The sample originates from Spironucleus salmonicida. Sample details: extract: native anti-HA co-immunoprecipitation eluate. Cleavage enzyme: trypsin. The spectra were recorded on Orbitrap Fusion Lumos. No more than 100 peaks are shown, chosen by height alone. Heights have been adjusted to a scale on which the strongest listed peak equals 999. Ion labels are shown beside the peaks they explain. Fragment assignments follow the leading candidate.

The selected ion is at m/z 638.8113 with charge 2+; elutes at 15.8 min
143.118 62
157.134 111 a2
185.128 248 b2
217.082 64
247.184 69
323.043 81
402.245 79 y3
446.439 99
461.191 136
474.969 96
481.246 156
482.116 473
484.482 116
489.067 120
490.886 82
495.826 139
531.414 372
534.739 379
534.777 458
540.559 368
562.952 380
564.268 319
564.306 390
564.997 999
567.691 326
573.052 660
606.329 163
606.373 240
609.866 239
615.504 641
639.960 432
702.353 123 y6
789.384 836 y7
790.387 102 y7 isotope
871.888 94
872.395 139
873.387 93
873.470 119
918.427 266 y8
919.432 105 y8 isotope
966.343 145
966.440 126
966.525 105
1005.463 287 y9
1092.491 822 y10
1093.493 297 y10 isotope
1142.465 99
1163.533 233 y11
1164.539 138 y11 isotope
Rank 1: LASSESDNANLR (99%)
Modified residues: none
Calculated monoisotopic mass: 1275.6055 Da
Precursor error: +2.0 ppm
Matched intensity: 29%
Bonds covered: 7 of 11
From protein: Protein of centriole 5 (SS50377_14100, V6LQX6)
Residues: 140-151